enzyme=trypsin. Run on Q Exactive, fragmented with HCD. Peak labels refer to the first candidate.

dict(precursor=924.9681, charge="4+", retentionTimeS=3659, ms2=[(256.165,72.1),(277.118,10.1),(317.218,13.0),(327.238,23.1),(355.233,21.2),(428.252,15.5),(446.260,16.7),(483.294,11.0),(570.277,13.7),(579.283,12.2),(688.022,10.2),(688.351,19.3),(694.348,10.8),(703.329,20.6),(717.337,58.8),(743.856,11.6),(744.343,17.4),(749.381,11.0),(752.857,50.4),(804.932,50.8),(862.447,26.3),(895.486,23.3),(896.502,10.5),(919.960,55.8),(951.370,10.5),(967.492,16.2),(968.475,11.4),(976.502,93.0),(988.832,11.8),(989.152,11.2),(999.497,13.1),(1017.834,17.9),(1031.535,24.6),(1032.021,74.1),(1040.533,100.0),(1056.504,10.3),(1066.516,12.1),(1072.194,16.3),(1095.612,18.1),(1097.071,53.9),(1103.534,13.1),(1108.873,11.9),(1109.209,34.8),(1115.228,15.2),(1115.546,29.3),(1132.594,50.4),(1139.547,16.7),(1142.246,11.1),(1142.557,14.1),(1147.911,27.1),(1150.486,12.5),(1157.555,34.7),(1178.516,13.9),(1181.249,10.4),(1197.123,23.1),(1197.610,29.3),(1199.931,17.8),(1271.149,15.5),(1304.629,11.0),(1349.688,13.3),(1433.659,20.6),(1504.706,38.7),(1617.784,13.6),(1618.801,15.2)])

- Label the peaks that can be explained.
  y3	317.218
y4	446.260
y8	895.486
y10	1095.612
y14 2+	804.932
y15 2+	862.447
y16 2+	919.960
y17 2+	976.502
y18 2+	1040.533
y19 2+	1097.071
y20 2+	1132.594
y21 2+	1197.123
y24 2+	1349.688
y26 3+	988.832
y27 3+	1017.834
y28 3+	1072.194
y30 3+	1147.911
y32 3+	1199.931
b3	256.165
b4	355.233
b5	483.294
b9	999.497
b10	1056.504
b11	1157.555
b11 2+	579.283
b12	1304.629
b13	1433.659
b13 2+	717.337
b14	1504.706
b14 2+	752.857
b15	1617.784
y4-H2O	428.252
y17-H2O 2+	967.492
y18-H2O 2+	1031.535
y18-NH3 2+	1032.021
b11-H2O	1139.547
b11-H2O 2+	570.277
b14-H2O 2+	743.856
b14-NH3 2+	744.343
a4	327.238
int FE	277.118
b15 iso1	1618.801

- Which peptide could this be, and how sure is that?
  VGVVQYSHEGTFEAIQLDDERIDSLSSFKEAVK
Conf.: 99%
Other candidates: none found

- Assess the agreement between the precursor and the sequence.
  The expected m/z is 924.9652, making the error +3.1 ppm.